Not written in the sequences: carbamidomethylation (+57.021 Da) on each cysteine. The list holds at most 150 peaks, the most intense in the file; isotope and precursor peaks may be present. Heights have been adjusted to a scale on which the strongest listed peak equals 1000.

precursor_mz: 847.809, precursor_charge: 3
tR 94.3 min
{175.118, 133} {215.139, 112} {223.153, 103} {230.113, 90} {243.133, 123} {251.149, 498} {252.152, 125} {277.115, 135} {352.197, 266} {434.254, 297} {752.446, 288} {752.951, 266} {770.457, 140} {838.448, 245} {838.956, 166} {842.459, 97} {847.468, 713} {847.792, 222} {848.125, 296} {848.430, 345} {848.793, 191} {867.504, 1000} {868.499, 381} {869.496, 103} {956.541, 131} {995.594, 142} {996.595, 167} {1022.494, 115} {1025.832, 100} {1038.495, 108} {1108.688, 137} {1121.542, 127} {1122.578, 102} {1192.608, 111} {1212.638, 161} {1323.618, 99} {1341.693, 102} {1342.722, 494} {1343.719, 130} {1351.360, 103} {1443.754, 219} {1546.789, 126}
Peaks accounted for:
* 175.118 = y1 +R
* 770.457 = y6
* 867.504 = y7 +P
* 434.254 = y7++
* 995.594 = y8 +K
* 1108.688 = y9 +I
* 752.446 = y13++
* 243.133 = b2 +EL
* 1038.495 = b8
* 1546.789 = b13
* 215.139 = a2
* 277.115 = internal FE
* 752.951 = y13++ isotope
* 868.499 = y7 isotope
* 869.496 = y7 2nd isotope
* 996.595 = y8 isotope
Interpretation: ELFELYKDPNLAIKPPQLEKR (prob. 90%)
Mods: none
Molecular formula: C118H189N29O33
From protein: 6-phospho-beta-glucosidase (BATR1942_17235, A0ABM5M2X5)
Species: Bacillus atrophaeus
Observed mass: 2540.405 Da
Order not shown by the fragments: E1-L2, F3-D8, P9-A12, P16-K20

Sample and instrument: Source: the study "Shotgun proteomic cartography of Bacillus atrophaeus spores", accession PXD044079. Origin (species): Bacillus atrophaeus ATCC 9372. Recorded for this sample: strain: ATCC 9372; material: spores; extract: SDS-PAGE single band, trypsin digest. Enzyme used for proteolysis: trypsin. The instrument in this experiment was Q Exactive HF.